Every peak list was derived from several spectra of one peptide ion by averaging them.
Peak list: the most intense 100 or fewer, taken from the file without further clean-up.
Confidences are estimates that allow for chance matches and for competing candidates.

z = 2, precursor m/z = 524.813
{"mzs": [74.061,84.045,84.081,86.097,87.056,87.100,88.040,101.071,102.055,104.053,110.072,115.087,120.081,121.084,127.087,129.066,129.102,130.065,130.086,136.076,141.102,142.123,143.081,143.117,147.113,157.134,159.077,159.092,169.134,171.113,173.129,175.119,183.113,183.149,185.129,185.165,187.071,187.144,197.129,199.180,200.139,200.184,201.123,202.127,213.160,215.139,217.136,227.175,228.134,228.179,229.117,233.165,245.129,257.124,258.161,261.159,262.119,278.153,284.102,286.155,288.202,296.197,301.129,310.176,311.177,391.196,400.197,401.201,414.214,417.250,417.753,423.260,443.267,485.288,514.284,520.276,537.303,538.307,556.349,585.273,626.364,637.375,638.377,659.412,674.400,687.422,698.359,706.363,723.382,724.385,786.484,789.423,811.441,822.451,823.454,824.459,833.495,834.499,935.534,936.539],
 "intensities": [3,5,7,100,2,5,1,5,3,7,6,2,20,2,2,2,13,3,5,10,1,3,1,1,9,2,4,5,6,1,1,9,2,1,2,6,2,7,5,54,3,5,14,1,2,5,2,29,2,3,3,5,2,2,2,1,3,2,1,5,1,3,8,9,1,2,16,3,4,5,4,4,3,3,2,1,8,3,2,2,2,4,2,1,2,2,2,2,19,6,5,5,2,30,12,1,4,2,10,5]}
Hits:
* ILVWNIYK (prob. 99%)
Modifications: none
Elemental formula: C53H81N11O11
Explained intensity: 66%
Protein: UPF0294 protein YafD (yafD, P0A8U2)
Position in protein: 46-53
Identified fragments: 86.097 is imm(L/I) | 199.180 is a2 | 822.451 is y6 | 227.175 is b2 | 723.382 is y5 | 400.197 is int(VWN) | 129.102 is y1-H2O | 823.454 is y6 isotope | 136.076 is imm(Y) | 935.534 is y7 | 310.176 is y2 | 147.113 is y1 | 537.303 is y4 | 301.129 is int(WN) | 84.081 is imm(K-NH3) | 724.385 is y5 isotope | 185.165 is int(LV-CO) | 286.155 is int(VW) | 87.100 is imm(L/I) isotope | 159.092 is imm(W) | 200.184 is a2 isotope | 936.539 is y7 isotope | 130.086 is y1-NH3 | 423.260 is y3 | 414.214 is int(WNI) | 538.307 is y4 isotope | 401.201 is int(VWN) isotope | 228.179 is b2 isotope | 200.139 is int(NI-CO) | 228.134 is int(NI) | 213.160 is int(LV) | 626.364 is b5 | 87.056 is imm(N) | 258.161 is int(VW-CO) | 391.196 is int(NIY) | 520.276 is y4-NH3 | 311.177 is y2 isotope | 824.459 is y6 2nd isotope

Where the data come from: Sample origin: Escherichia coli. Fragmentation by HCD.